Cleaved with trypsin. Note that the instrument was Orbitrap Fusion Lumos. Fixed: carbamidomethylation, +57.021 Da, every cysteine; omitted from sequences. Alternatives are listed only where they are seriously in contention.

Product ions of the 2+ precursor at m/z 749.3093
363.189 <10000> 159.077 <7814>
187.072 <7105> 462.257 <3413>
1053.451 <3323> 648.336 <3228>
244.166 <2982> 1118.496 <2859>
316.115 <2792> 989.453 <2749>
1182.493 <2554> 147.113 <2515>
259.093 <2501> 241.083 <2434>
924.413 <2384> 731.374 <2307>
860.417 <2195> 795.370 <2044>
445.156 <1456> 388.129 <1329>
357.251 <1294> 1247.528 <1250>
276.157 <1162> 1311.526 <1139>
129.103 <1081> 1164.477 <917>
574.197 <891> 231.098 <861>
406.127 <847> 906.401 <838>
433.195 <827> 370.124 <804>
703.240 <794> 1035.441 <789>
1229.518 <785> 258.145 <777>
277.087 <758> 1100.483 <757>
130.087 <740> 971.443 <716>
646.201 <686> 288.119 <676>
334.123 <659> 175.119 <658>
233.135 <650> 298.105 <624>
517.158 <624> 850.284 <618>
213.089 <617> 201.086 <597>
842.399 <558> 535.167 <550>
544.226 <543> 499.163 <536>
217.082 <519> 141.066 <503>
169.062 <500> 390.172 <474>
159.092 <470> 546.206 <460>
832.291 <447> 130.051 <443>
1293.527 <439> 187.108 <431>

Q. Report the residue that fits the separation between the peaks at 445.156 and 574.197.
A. For a gap of 129.041, the match is glutamate (E), with residue mass 129.043.

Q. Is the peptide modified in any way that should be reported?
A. Yes, the peptide bears oxidation on M7.

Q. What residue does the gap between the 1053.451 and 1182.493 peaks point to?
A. The two peaks differ by 129.042; this matches glutamate (E), residue mass 129.043.

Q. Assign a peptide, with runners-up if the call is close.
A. DAEEEEM(ox)WVSEK
Estimated probability: 99%

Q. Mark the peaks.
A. y1-H2O 129.103, y1-NH3 130.087, y1 147.113, a2 159.077, immonium W 159.092, b2-H2O 169.062, b2 187.072, VS internal 187.108, AE internal 201.086, SE internal 217.082, EE-CO internal 231.098, EE-H2O internal 241.083, y2-H2O 258.145, EE internal 259.093, y2 276.157, EM(ox) internal 277.087, a3 288.119, b3-H2O 298.105, b3 316.115, M(ox)W internal 334.123, y3 363.189, EEM(ox) internal 406.127, b4 445.156, y4 462.257, EEEM(ox) internal 535.167, a5 546.206, b5 574.197, y5 648.336, b6 703.240, y6-CH4SO 731.374, y6 795.370, b7 850.284, y7-CH4SO 860.417, y7-H2O 906.401, y7 924.413, y8-CH4SO 989.453, y8-H2O 1035.441, y8 1053.451, y9-CH4SO 1118.496, y9-H2O 1164.477, y9 1182.493, y10-H2O 1293.527, y10 1311.526

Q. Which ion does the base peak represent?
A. The ion at m/z 363.189 is y3, corresponding to the last 3 residues (SEK), charge 1+.